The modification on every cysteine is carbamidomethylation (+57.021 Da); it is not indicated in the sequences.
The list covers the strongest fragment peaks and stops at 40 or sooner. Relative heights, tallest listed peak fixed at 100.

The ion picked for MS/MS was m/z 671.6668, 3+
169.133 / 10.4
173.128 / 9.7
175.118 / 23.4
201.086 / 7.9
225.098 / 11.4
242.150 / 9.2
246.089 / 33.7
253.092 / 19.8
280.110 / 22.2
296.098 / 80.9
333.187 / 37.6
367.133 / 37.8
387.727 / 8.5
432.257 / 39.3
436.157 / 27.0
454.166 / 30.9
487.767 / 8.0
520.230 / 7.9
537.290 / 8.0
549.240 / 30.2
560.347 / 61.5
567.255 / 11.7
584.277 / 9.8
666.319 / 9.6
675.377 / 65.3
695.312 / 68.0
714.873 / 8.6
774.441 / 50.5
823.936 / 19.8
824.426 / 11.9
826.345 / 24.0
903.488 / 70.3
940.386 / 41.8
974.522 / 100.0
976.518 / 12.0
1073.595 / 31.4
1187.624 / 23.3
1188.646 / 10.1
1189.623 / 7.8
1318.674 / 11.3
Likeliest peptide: (carb)-DHASIQMNVAEVDKVTGR
Estimated confidence: 0.99
Runners-up: none found
Modified residues: carbamylation on the N-terminus | Formula: C82H137N27O30S | Mass error: +2.0 ppm | Matched intensity: 87% | From protein: Small ribosomal subunit protein eS21 (RPS21, P63220) | Residues: 28-45 | Organism: Homo sapiens
Fragment matches:
169.133 / 10.4 [?]
173.128 / 9.7 [?]
175.118 / 23.4 [y1+]
201.086 / 7.9 [AE internal]
225.098 / 11.4 [?]
242.150 / 9.2 [IQ internal]
246.089 / 33.7 [MN internal]
253.092 / 19.8 [?]
280.110 / 22.2 [?]
296.098 / 80.9 [b2+]
333.187 / 37.6 [y3+]
367.133 / 37.8 [b3+]
387.727 / 8.5 [y7++]
432.257 / 39.3 [y4+]
436.157 / 27.0 [b4-H2O+]
454.166 / 30.9 [b4+]
487.767 / 8.0 [y9++]
520.230 / 7.9 [b9++]
537.290 / 8.0 [?]
549.240 / 30.2 [b5-H2O+]
560.347 / 61.5 [y5+]
567.255 / 11.7 [b5+]
584.277 / 9.8 [?]
666.319 / 9.6 [?]
675.377 / 65.3 [y6+]
695.312 / 68.0 [b6+]
714.873 / 8.6 [y13-H2O++]
774.441 / 50.5 [y7+]
823.936 / 19.8 [y15++]
824.426 / 11.9 [?]
826.345 / 24.0 [b7+]
903.488 / 70.3 [y8+]
940.386 / 41.8 [b8+]
974.522 / 100.0 [y9+]
976.518 / 12.0 [?]
1073.595 / 31.4 [y10+]
1187.624 / 23.3 [y11+]
1188.646 / 10.1 [?]
1189.623 / 7.8 [?]
1318.674 / 11.3 [y12+]

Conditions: The sample was sourced from Homo sapiens. The sample: material: cultured cells; fraction: HILIC fraction 12. Proteolysis: trypsin. Peptides were fragmented with HCD.